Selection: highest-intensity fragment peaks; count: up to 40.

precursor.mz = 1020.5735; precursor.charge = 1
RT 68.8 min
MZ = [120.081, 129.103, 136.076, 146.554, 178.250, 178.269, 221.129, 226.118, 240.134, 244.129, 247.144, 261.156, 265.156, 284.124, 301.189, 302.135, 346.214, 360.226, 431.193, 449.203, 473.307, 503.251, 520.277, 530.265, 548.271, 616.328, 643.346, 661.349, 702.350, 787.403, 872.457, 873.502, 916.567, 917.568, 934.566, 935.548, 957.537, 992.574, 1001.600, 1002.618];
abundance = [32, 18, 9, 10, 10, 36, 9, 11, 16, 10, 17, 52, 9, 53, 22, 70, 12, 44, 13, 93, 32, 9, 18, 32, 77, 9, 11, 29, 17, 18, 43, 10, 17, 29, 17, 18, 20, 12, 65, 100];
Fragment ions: {"y2 +NK": 261.156, "y3 +V": 360.226, "y4 +I": 473.307, "b3 +DSV": 302.135, "b4 +F": 449.203, "b5 +V": 548.271, "b6 +I": 661.349, "y1-18": 129.103, "b4-18": 431.193, "b5-18": 530.265, "b6-18": 643.346, "a5": 520.277, "internal VF": 247.144, "internal VFV": 346.214, "imm. F": 120.081}
Potential peptides: {"DSVFVIVNK": "secure, 99%"}
Modifications: none
Cleavages seen: 5 of 8
Protein: WD repeat-containing protein 75 (WDR75, Q8IWA0)
Protein positions: 113-121
Species: Homo sapiens

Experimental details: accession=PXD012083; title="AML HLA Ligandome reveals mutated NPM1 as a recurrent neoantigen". Species sampled: Homo sapiens. The sample: clinical group: acute myeloid leukemia; extract: HLA-bound peptides (immunoprecipitation). Measurement was carried out with no protease digestion. Method used for fragmentation: HCD.